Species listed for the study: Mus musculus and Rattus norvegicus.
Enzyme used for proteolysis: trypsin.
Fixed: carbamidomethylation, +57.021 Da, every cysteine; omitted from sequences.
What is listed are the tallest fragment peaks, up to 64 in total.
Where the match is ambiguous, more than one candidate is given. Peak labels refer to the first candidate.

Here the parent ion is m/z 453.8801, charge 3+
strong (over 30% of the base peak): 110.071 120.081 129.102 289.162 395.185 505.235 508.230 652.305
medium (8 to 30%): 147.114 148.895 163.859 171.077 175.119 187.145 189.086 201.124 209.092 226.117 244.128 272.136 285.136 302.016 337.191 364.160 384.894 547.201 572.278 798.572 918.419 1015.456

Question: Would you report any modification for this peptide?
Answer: No modifications to list.

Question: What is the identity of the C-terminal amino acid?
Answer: R = arginine.

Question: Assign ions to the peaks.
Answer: 175.119 y1, 289.162 y2, 505.235 y4, 652.305 y5, 395.185 y6++, 1015.456 y8, 508.230 y8++, 572.278 y9++, 272.136 y2-NH3, 189.086 a2, 244.128 internal DK, 285.136 internal HF, 364.160 internal PEH, 110.071 immonium H, 120.081 immonium F

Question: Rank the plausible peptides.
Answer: TDKPEHFTDNR
Probability correct: 99%

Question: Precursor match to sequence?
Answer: Against the calculated m/z of 453.8811, the error is -2.2 ppm.

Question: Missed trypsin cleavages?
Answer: Missed sites: 0.

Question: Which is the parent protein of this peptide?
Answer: Tyrosine-protein phosphatase non-receptor type substrate 1 (Sirpa, P97710, Rattus norvegicus), residues 297 to 307 (other genes whose proteins hold it: 1).

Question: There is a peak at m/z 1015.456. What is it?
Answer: The ion y8 accounts for m/z 1015.456: the last 8 residues (PEHFTDNR), charge 1+.